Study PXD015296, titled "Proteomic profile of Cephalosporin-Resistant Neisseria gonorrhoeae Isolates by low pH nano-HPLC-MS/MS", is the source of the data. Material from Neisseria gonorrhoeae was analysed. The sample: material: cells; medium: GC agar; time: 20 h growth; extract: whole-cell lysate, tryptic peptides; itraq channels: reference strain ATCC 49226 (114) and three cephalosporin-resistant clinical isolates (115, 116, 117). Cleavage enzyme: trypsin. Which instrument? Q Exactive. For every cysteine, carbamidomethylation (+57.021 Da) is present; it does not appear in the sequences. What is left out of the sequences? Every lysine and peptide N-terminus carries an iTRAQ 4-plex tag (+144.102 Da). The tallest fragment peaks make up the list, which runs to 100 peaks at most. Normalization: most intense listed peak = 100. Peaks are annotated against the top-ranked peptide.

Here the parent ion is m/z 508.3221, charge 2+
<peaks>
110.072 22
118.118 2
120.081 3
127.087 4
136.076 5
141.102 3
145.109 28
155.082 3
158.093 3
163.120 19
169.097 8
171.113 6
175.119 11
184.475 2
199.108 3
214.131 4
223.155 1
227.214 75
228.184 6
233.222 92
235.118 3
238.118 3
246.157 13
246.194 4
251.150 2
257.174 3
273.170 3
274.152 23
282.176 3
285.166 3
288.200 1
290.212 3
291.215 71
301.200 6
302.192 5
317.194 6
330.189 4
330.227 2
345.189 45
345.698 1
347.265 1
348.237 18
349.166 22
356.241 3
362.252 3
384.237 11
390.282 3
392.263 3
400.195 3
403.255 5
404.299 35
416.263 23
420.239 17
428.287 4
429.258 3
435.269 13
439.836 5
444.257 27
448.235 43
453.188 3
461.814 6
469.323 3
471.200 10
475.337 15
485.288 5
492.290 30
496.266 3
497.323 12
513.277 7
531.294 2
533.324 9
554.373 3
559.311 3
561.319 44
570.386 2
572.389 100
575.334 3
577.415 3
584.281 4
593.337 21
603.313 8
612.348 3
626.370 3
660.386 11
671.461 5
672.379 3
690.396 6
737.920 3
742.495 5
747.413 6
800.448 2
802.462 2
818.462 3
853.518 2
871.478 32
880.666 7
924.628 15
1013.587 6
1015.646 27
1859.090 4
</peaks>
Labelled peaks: 145.11: intact tag; 246.16: a_1; 274.15: b_1; 291.22: y_1; 317.19: a_2; 345.19: b_2; 404.30: y_2; 416.26: a_3; 444.26: b_3; 475.34: y_3; 572.39: y_4; 612.35: b_5; 671.46: y_5; 742.50: y_6; 1015.65: precursor
Top candidate: EAVPALK
Conf.: 0.99
Runners-up: n/a
Modifications: only the fixed ones; Chemical formula: C41[13C]6H82N10[15N]2O12; Calculated monoisotopic mass: 1014.6317 Da; Precursor error: -2.0 ppm; Intensity explained: 36%; From protein: DUF1543 domain-containing protein (E8M63_04750, A0A1D3FLE3)